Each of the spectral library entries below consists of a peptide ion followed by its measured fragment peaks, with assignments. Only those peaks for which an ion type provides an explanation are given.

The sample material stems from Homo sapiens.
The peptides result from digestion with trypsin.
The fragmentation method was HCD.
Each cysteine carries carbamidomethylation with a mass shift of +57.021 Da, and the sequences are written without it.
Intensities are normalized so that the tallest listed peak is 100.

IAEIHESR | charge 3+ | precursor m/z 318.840
110.073	75	imm(H)
157.135	6	a2
173.093	43	int(AE-CO)
175.120	42	y1
185.131	7	b2
201.089	34	int(AE)
251.152	8	int(IH)
262.153	57	y2
264.632	99	y4²⁺
321.173	54	y5²⁺
376.691	33	y6-H2O²⁺
385.695	7	y6²⁺
391.197	71	y3
421.215	95	y7²⁺
528.256	100	y4
641.337	54	y5
Assignment confidence: 99%

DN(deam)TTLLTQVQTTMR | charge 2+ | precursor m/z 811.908
175.119	7	y1
306.159	5	y2
314.102	4	b3-H2O
407.207	21	y3
415.148	28	b4-H2O
508.258	43	y4
528.236	25	b5-H2O
546.238	9	b5
618.304	5	y5-H2O
636.312	46	y5
641.318	21	b6-H2O
659.329	18	b6
735.384	44	y6
863.446	38	y7
964.488	100	y8
969.491	6	b9-H2O
1077.578	66	y9
Assignment confidence: 99%

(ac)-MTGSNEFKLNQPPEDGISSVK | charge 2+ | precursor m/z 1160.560
129.102	4	y1-H2O
130.086	2	y1-NH3
147.113	6	y1
174.060	1	b1
246.181	5	y2
259.103	1	int(GSN)
276.171	2	int(FK)
277.117	1	int(EF)
314.119	5	b3-H2O
331.127	2	int(SNE)
332.128	2	b3
333.214	3	y3
360.150	2	int(TGSN)
391.161	2	int(NEF)
420.247	13	y4
439.182	3	int(PPED)
515.191	2	b5-H2O
590.351	39	y6
609.289	3	int(PPEDGI)
644.231	3	b6-H2O
662.246	24	b6
705.372	7	y7
756.406	2	y14²⁺
809.312	3	b7
829.942	6	y15²⁺
834.419	3	y8
931.468	10	y9
1010.515	10	y10-H2O
1028.526	100	y10
1032.481	7	b9-H2O
1050.494	16	b9
1074.030	3	y20²⁺
1074.536	8	y20²⁺ 13C
1138.574	2	y11-H2O
1139.558	13	y11-NH3
1151.563	7	precursor-H2O²⁺
1152.054	25	precursor-NH3²⁺
1156.582	6	y11
1164.536	12	b10
1270.638	16	y12
1274.575	5	b11-H2O
1275.566	7	b11-NH3
1292.591	27	b11
1383.726	14	y13
1511.798	7	y14
1658.854	6	y15
1730.772	9	b15
Assignment confidence: 99%